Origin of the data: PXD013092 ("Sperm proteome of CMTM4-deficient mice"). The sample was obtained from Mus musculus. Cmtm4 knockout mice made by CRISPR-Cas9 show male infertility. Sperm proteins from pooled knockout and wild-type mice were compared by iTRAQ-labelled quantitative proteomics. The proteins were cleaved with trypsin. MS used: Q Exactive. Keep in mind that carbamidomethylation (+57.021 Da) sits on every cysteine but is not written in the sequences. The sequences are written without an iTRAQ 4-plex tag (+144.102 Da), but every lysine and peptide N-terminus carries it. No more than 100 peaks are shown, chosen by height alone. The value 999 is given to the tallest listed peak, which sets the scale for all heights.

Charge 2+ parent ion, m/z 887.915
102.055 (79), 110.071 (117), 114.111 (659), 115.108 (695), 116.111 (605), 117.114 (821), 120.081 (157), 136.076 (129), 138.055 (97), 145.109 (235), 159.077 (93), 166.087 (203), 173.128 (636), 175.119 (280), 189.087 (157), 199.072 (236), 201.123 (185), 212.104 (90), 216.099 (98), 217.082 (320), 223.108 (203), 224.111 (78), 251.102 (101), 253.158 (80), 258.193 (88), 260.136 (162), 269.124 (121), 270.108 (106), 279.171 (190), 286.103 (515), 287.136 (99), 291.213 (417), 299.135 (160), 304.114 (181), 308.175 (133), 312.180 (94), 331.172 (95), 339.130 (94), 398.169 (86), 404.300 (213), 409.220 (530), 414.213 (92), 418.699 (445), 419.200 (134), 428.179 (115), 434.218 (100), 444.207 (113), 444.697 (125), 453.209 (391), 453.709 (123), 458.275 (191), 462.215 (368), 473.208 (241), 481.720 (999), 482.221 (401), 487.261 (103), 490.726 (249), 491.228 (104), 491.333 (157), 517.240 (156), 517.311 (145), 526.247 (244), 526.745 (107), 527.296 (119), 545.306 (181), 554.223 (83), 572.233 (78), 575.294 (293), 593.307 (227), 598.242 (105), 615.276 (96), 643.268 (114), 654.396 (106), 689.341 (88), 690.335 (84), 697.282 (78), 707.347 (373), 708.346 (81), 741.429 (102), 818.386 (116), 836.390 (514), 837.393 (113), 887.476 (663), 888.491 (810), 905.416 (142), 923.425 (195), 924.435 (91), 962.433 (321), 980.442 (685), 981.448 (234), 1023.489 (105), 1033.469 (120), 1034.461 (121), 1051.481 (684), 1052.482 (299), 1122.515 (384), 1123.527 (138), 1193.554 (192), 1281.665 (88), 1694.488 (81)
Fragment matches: 166.087 -> y(1); 279.171 -> y(2); 308.175 -> b(1); 409.220 -> b(2); 593.307 -> b(4); 707.347 -> b(5); 836.390 -> b(6); 923.425 -> b(7); 980.442 -> b(8); 1051.481 -> b(9); 1122.515 -> b(10); 1193.554 -> b(11); 575.294 -> b(4)-H2O; 689.341 -> b(5)-H2O; 818.386 -> b(6)-H2O; 905.416 -> b(7)-H2O; 962.433 -> b(8)-H2O; 1033.469 -> b(9)-H2O; 1034.461 -> b(9)-NH3; 1023.489 -> a(9); 216.099 -> internal-SGA; 286.103 -> internal-SES-H2O; 287.136 -> internal-SGAA; 299.135 -> internal-PSN; 304.114 -> internal-SES; 428.179 -> internal-PSNE; 572.233 -> internal-PSNESG; 102.055 -> imm E; 120.081 -> imm F; 136.076 -> imm Y; 145.109 -> whole tag; 114.111 -> reporter; 115.108 -> reporter; 116.111 -> reporter; 117.114 -> reporter; 708.346 -> b(5) isotope; 837.393 -> b(6) isotope; 924.435 -> b(7) isotope; 981.448 -> b(8) isotope; 1052.482 -> b(9) isotope; 1123.527 -> b(10) isotope
Sequence: YTPSNESGAAASESLF
P(correct): 99%
Chemical formula: C74[13C]3H115N18[15N]O29 | Explained intensity: 49% | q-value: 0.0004 | Protein: Fructose-bisphosphate aldolase (Aldoart2, A6ZI47) | Protein positions: 343-358 | Species: Mus musculus | Precursor neutral mass: 1773.815 Da